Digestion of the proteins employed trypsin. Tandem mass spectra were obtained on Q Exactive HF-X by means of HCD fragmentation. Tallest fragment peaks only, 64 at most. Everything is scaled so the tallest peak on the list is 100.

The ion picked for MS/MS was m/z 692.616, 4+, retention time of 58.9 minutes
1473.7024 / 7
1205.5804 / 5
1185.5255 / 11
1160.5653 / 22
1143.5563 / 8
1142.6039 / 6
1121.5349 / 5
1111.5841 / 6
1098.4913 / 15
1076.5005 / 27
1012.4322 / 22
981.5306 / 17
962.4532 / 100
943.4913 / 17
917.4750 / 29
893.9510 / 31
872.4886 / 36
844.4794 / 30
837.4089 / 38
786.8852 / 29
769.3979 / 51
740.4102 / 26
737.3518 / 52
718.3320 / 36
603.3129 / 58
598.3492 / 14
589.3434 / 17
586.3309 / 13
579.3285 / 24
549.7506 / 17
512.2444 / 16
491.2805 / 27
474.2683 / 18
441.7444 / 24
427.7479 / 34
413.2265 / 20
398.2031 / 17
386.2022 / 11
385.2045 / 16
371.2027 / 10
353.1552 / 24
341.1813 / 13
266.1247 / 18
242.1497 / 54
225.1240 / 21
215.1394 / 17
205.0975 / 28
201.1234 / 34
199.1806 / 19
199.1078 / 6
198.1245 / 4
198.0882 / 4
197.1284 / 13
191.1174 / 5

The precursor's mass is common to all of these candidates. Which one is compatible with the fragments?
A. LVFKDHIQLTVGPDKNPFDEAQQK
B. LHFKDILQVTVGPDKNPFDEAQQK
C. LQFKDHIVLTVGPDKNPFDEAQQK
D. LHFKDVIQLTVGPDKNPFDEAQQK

Answer: C

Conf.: high, 99%
Annotation:
y4: 474.27
y5: 603.31
y6: 718.33
y8: 962.45
y9: 1076.50
y13: 1473.70
y13²⁺: 737.35
y14²⁺: 786.89
y15²⁺: 837.41
y16²⁺: 893.95
y17²⁺: 943.49
b2: 242.15
b6: 769.40
b6²⁺: 385.20
b7²⁺: 441.74
b8²⁺: 491.28
b10²⁺: 598.35
y3-NH3: 386.20
b2-NH3: 225.12
b3-H2O: 371.20
b10-H2O²⁺: 589.34
int. LT-H2O: 197.13
int. TV: 201.12
int. LT: 215.14
int. PDK: 341.18
int. GPDK: 398.20